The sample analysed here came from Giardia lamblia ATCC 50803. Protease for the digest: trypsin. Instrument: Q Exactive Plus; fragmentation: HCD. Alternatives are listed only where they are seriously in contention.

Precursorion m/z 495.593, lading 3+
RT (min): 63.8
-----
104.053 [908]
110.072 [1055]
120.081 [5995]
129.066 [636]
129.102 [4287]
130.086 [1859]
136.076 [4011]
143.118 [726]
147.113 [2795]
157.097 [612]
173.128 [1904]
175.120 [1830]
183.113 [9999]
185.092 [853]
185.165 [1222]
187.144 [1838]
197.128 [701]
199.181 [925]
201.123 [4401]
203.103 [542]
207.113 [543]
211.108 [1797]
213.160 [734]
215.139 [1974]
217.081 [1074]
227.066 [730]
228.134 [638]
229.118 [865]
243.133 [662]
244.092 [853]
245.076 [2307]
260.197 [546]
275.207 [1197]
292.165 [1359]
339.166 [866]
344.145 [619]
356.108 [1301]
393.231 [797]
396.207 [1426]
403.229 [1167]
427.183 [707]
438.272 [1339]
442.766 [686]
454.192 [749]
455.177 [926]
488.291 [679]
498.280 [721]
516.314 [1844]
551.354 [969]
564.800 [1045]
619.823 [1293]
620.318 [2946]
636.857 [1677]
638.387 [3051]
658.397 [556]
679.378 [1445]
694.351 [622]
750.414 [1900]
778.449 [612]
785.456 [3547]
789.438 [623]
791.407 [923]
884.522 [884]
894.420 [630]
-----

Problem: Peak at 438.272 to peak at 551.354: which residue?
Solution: It works out to 113.082, which fits leucine or isoleucine (L/I) (residue mass 113.084).

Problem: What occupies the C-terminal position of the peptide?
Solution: K (lysine).

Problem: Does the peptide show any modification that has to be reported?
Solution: Negative.

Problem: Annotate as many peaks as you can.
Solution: y1 147.113 | y2 275.207 | y3 438.272 | y4 551.354 | y5 638.387 | y6 785.456 | y6^2 393.231 | y7 884.522 | y7^2 442.766 | y9^2 564.800 | b2 229.118 | y1-18 129.102 | y1-17 130.086 | y8-18^2 498.280 | y10-18^2 619.823 | y10-17^2 620.318 | b2-18 211.108 | b3-18 339.166 | b4-18 454.192 | b4-17 455.177 | a2 201.123 | int. DE-28 217.081 | int. DE-18 227.066 | int. VQ 228.134 | int. QD 244.092 | int. DE 245.076 | int. YK 292.165 | int. DEV 344.145 | imm. F 120.081 | imm. Y 136.076

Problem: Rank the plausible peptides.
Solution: EVQDEVFSLYKK
Confidence in the match: very strong, 99%

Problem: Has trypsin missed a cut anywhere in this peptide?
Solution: The number of missed sites is 1: after K11.

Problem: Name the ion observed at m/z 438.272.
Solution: The signal at m/z 438.272 is annotated y3: the last 3 residues (YKK), charge 1+.

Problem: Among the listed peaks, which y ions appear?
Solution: y1, y2, y3, y4, y5, y6, y7 and y9.

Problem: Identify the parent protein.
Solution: RNA recognition motif family protein (GL50803_007204, A8BBV4, Giardia intestinalis), residues 60 to 71.